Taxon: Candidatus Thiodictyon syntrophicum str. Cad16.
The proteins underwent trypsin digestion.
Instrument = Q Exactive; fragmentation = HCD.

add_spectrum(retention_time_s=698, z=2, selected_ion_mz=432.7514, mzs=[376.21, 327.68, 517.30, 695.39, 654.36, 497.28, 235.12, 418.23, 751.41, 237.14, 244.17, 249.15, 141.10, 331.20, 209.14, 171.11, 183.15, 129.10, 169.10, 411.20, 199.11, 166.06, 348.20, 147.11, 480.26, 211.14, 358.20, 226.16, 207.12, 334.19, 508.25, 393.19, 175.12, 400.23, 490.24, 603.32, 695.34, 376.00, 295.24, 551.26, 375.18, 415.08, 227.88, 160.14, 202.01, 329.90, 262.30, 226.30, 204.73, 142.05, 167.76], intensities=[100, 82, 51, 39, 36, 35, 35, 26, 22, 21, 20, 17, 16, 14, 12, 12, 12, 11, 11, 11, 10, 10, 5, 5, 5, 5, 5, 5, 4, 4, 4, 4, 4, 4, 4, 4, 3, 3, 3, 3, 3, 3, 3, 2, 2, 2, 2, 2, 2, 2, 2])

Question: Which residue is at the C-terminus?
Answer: Residue: lysine (K).

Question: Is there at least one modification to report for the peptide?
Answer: None to report.

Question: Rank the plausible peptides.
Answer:
- IPHVSSPK: high

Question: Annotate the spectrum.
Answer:
y1-18 129.10
y1 147.11
a2 183.15
internal PH-28 207.12
internal HV-28 209.14
b2 211.14
y2-18 226.16
internal PH 235.12
internal HV 237.14
y2 244.17
y6^2 327.68
y3 331.20
internal PHV 334.19
y7^2 376.21
internal HVSS 411.20
y4 418.23
internal PHVSS 508.25
y5 517.30
b6-18 603.32
y6 654.36
y7 751.41